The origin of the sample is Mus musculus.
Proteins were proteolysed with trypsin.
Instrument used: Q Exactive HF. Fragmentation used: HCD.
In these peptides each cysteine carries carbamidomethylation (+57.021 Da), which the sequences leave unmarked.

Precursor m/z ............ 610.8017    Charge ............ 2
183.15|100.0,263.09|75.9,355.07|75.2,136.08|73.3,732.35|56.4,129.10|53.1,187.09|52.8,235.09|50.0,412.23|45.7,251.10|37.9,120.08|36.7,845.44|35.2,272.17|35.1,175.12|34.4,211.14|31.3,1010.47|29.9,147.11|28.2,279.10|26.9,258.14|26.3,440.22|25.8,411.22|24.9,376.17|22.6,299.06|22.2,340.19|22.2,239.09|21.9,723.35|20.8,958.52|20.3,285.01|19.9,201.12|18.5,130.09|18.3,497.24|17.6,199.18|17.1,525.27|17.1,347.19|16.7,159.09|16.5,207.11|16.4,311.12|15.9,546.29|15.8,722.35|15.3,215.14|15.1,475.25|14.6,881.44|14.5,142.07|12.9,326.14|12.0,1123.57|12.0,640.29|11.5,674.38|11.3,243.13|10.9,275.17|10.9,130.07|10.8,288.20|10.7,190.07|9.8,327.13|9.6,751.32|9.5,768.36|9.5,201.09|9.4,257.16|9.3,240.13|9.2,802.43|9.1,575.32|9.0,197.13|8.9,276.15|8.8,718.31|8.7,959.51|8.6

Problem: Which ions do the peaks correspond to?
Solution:
y1-H2O: 129.10
y1-NH3: 130.09
y1: 147.11
a2: 235.09
y2-H2O: 258.14
b2: 263.09
y2: 276.15
y3: 347.19
b3: 376.17
y5: 475.25
y8: 732.35
y9: 845.44
y10: 958.52

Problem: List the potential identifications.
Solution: MMLLGEAGAAEK, probability 0.99